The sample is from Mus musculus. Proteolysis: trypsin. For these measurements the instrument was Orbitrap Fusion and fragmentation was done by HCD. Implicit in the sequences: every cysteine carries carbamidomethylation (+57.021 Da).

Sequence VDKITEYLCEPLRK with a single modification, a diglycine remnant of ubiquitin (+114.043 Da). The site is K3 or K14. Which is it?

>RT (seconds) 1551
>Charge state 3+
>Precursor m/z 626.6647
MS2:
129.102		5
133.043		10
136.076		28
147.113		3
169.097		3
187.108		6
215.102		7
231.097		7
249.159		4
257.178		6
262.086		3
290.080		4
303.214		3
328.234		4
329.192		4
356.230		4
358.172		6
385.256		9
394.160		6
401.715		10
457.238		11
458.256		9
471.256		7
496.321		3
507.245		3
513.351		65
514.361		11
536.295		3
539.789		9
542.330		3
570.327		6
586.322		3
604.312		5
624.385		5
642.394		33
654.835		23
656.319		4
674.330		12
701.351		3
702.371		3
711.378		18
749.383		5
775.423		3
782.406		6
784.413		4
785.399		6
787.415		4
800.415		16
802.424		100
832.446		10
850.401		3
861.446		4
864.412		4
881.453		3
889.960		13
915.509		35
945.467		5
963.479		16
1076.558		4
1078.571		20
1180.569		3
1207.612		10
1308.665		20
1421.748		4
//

K3 is the site: VDK[GG]ITEYLCEPLRK. When tested against y4 at 513.351, y6 at 802.424 and y7 at 915.509, the placement at K3 holds and the placement at K14 does not.

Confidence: 0.99
Assigned peaks:
m/z 802.424: y6
m/z 513.351: y4
m/z 915.509: y7
m/z 642.394: y5
m/z 136.076: Imm-Y
m/z 654.835: y10(2+)
m/z 1078.571: y8
m/z 1308.665: y10
m/z 711.378: y11(2+)
m/z 963.479: b7
m/z 800.415: b6
m/z 889.960: y13(2+)
m/z 457.238: b3
m/z 832.446: y12(2+)
m/z 133.043: Imm-C(cam)
m/z 1207.612: y9
m/z 401.715: y6(2+)
m/z 539.789: y8(2+)
m/z 458.256: y7(2+)
m/z 231.097: internal TE
m/z 471.256: internal DK[GG]I
m/z 215.102: b2
m/z 358.172: internal DK[GG]
m/z 257.178: y4(2+)
m/z 570.327: b4
m/z 187.108: a2
m/z 782.406: b6-H2O
m/z 785.399: y6-NH3
m/z 394.160: internal TEY
m/z 945.467: b7-H2O
m/z 129.102: y1-H2O
m/z 604.312: y9(2+)
m/z 624.385: y5-H2O
m/z 784.413: y6-H2O
m/z 1076.558: b8
m/z 290.080: internal CE
m/z 328.234: internal K[GG]I-CO
m/z 356.230: internal K[GG]I
m/z 1421.748: y11
m/z 496.321: y4-NH3
m/z 507.245: internal ITEY
m/z 303.214: y2
m/z 586.322: internal K[GG]ITE
m/z 262.086: internal CE-CO
m/z 881.453: y13-NH3(2+)
m/z 147.113: y1
m/z 702.371: y11-H2O(2+)
m/z 542.330: a4